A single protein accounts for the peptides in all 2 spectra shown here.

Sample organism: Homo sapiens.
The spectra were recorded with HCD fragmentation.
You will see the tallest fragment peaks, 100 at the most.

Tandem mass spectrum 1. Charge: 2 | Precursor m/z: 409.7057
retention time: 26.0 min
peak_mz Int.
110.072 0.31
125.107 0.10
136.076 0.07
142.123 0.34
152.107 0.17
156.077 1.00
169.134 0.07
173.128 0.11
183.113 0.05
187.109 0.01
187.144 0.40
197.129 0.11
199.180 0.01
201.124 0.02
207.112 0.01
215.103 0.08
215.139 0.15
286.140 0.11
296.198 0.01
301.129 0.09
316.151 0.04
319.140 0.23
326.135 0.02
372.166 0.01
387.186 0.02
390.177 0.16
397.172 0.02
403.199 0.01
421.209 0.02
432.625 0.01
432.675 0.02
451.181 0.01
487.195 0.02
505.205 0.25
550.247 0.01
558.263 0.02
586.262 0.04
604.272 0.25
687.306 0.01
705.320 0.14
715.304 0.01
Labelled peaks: y1 +H 156.077, y2 +Y 319.140, y3 +A 390.177, y4 +D 505.205, y5 +V 604.272, y6 +T 705.320, b2 +LT 215.139, y2-H2O 301.129, y3-H2O 372.166, y4-H2O 487.195, y5-H2O 586.262, y6-H2O 687.306, b2-H2O 197.129, b3-H2O 296.198, a2 187.144, internal TV-CO 173.128, internal TV-H2O 183.113, internal VD-CO 187.109, internal TV 201.124, internal VD 215.103, internal VDA 286.140, internal TVD 316.151, internal TVDA 387.186, imm. H 110.072, imm. Y 136.076
Ranked matches: {"LTVDAYH": "99%"}

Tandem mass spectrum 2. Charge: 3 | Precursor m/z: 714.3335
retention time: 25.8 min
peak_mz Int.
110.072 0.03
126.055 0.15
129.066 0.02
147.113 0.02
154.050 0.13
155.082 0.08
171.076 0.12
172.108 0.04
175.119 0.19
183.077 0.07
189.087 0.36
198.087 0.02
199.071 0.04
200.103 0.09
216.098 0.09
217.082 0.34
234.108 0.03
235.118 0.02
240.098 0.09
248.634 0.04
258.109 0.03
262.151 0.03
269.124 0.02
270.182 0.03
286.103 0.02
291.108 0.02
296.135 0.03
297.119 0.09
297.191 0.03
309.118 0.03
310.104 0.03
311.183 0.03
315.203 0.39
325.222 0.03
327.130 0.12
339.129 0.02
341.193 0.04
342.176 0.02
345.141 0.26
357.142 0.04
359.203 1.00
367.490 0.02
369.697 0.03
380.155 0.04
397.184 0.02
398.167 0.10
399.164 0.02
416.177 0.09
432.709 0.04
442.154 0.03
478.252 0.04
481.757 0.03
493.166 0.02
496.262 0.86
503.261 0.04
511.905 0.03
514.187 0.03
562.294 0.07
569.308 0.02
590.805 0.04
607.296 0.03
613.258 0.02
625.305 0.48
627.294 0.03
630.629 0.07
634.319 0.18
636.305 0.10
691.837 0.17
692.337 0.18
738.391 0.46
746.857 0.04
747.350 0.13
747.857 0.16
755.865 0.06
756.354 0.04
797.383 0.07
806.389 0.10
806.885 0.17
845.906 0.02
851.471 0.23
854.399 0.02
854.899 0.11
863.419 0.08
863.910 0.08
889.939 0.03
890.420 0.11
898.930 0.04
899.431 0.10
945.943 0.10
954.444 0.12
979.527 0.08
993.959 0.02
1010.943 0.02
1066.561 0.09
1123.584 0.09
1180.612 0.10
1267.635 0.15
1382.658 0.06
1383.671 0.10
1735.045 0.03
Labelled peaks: y1 +R 175.119, y2 +S 262.151, y3 +P 359.203, y4 +H 496.262, y4 2+ 248.634, y5 +E 625.305, y6 +L 738.391, y6 2+ 369.697, y7 +L 851.471, y8 +Q 979.527, y9 +S 1066.561, y10 +G 1123.584, y10 2+ 562.294, y11 +G 1180.612, y11 2+ 590.805, y12 +S 1267.635, y12 2+ 634.319, y13 +D 1382.658, y13 2+ 691.837, y14 2+ +Q 755.865, y15 2+ +T 806.389, y16 2+ +N 863.419, y17 2+ +A 898.930, b2 +SE 217.082, b3 +Q 345.141, b4 +A 416.177, y3-H2O 341.193, y3-NH3 342.176, y4-H2O 478.252, y5-H2O 607.296, y8-NH3 2+ 481.757, y14-H2O 2+ 746.857, y14-NH3 2+ 747.350, y15-H2O 2+ 797.383, y16-H2O 2+ 854.399, y16-NH3 2+ 854.899, y17-NH3 2+ 890.420, y18-NH3 2+ 954.444, b2-H2O 199.071, b3-H2O 327.130, b4-H2O 398.167, b6-H2O 613.258, a2 189.087, internal QA-CO 172.108, internal NT-H2O 198.087, internal QA 200.103, internal NT 216.098, internal HP 235.118, internal EQ-H2O 240.098, internal EQ 258.109, imm. H 110.072, y13 2+ isotope 692.337, y14-NH3 2+ isotope 747.857, y15 2+ isotope 806.885, y13 isotope 1383.671
Ranked matches: {"SEQANTQDSGGSQLLEHPSR": "99%"}

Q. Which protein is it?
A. Dentin matrix acidic phosphoprotein 1 (DMP1, Q13316).

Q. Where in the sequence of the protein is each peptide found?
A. SEQANTQDSGGSQLLEHPSR (246-265), LTVDAYH (491-497).

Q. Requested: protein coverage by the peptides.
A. 5% of the protein: 27 of 513 residues.